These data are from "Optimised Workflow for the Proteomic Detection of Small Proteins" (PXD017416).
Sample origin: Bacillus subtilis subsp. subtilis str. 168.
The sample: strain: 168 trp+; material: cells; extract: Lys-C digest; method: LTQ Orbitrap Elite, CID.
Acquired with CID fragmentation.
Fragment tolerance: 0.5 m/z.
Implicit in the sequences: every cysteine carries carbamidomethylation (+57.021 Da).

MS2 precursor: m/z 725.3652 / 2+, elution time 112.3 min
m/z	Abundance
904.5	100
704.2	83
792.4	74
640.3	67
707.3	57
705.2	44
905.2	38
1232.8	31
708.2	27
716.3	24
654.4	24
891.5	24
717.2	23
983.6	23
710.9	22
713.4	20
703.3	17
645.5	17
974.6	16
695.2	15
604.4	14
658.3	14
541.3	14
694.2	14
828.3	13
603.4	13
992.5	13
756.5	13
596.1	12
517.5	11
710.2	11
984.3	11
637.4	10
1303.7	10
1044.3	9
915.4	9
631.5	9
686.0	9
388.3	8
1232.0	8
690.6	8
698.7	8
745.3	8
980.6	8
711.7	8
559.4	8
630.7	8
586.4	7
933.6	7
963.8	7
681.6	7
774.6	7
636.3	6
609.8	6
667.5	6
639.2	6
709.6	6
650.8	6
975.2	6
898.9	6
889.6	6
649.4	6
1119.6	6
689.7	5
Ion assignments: 388.3 -> y(4); 517.5 -> y(5); 604.4 -> y(6); 792.4 -> y(8); 891.5 -> y(9); 992.5 -> y(10); 654.4 -> y(12)²⁺; 559.4 -> b(4); 658.3 -> b(5); 745.3 -> b(6); 933.6 -> b(8); 1119.6 -> b(10); 1232.8 -> b(11); 1303.7 -> b(12); 586.4 -> y(6)-H2O; 974.6 -> y(10)-H2O; 541.3 -> b(4)-H2O; 640.3 -> b(5)-H2O; 828.3 -> b(7)-H2O; 915.4 -> b(8)-H2O; 716.3 -> parent-H2O²⁺
Putative IDs:
#1 (carb)-VWETVSTSEGIAK (fairly confident, 90%)
Mods: carbamylation on the N-terminus; Chemical formula: C63H100N16O23; Precursor error: +0.8 ppm; Explained intensity: 36%; Bond coverage: 11 of 12; Protein: Uncharacterized protein YndB (yndB, O31806); Species: Bacillus subtilis; Stretches of unproven order: W2-E3